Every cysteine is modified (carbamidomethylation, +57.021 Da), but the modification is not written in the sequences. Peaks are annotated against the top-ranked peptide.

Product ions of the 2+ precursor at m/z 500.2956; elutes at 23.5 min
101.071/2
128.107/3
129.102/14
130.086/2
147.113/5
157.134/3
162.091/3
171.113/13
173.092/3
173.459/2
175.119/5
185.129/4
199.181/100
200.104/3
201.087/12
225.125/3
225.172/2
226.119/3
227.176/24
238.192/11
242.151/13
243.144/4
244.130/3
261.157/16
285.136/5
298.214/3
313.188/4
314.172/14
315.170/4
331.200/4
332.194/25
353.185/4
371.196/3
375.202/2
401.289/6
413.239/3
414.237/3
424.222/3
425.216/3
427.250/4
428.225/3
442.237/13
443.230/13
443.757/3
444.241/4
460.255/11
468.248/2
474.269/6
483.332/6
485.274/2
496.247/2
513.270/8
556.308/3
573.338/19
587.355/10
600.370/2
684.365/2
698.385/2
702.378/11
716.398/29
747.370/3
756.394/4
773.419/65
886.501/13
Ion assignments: Imm-Q = 101.071; y1-H2O = 129.102; y1-NH3 = 130.086; y1 = 147.113; internal IA-CO = 157.134; internal AE-CO = 173.092; internal IA = 185.129; a2 = 199.181; internal QA = 200.104; internal AE = 201.087; b2 = 227.176; internal LQ = 242.151; y2-H2O = 243.144; y2-NH3 = 244.130; y2 = 261.157; b3 = 298.214; internal LQA = 313.188; internal IAE = 314.172; y3-NH3 = 315.170; y3 = 332.194; internal ELQ-H2O = 353.185; internal ELQ = 371.196; y4-NH3 = 443.230; y8++ = 443.757; y4 = 460.255; y5-NH3 = 556.308; y5 = 573.338; y6-H2O = 684.365; y6 = 702.378; y7-NH3 = 756.394; y7 = 773.419; y8 = 886.501
Candidate peptides:
1. IIAELQANK [near certain]
PTMs: none
Formula: C44H78N12O14
Intensity explained: 70%
Cleavages seen: 8 of 8
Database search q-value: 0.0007
Protein: ABC transporter, solute-binding protein (HMPREF0397_0121, D5RA86)
Protein positions: 84-92
Residues whose order the peaks leave open: none

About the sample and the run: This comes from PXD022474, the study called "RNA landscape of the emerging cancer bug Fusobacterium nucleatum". In terms of species, the sample is from Fusobacterium nucleatum subsp. nucleatum ATCC 23726. Sample conditions: strain: ATCC 23726. Digestion: trypsin. MS/MS on Orbitrap Fusion, fragmentation by HCD.